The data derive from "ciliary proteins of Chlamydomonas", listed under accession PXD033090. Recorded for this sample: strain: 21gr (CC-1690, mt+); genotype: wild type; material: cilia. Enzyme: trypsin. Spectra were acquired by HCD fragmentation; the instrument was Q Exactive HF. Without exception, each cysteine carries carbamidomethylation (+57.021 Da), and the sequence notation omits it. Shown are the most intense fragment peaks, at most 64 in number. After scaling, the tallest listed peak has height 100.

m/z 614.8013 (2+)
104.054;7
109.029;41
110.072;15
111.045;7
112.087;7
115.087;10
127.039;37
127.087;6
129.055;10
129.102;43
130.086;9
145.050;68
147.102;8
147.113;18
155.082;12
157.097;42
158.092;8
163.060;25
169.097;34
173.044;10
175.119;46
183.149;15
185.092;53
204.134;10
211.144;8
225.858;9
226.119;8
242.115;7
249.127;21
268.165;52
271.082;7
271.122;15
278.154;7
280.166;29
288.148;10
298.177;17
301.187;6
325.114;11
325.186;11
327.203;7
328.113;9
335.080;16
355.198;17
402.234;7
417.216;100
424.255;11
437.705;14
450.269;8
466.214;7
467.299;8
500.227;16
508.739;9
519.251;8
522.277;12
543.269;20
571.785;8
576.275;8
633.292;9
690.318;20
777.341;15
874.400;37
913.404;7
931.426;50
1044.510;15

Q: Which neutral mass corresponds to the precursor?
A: Subtract 1.00728 from the m/z and multiply the result by 2: 1227.588 Da.

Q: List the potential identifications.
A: SPLGPSGGGGGGGSGK (99%)

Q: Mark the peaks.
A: y1-H2O at 129.102, y1-NH3 at 130.086, y1 at 147.113, a2 at 157.097, b2 at 185.092, y2 at 204.134, internal GPS at 242.115, internal PLG at 268.165, b3-H2O at 280.166, b3 at 298.177, a4 at 327.203, b4 at 355.198, y12²⁺ at 437.705, y13²⁺ at 466.214, y7 at 519.251, y8 at 576.275, y9 at 633.292, y10 at 690.318, y11 at 777.341, y12 at 874.400, y13-H2O at 913.404, y13 at 931.426, y14 at 1044.510

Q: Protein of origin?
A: PAS domain-containing protein (CHLRE_17g698903v5, A0A2K3CNT5), residues 3435 to 3450.

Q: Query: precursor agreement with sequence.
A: Since the calculated m/z is 614.7995, the error works out to +3.0 ppm.

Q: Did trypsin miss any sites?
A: None were missed.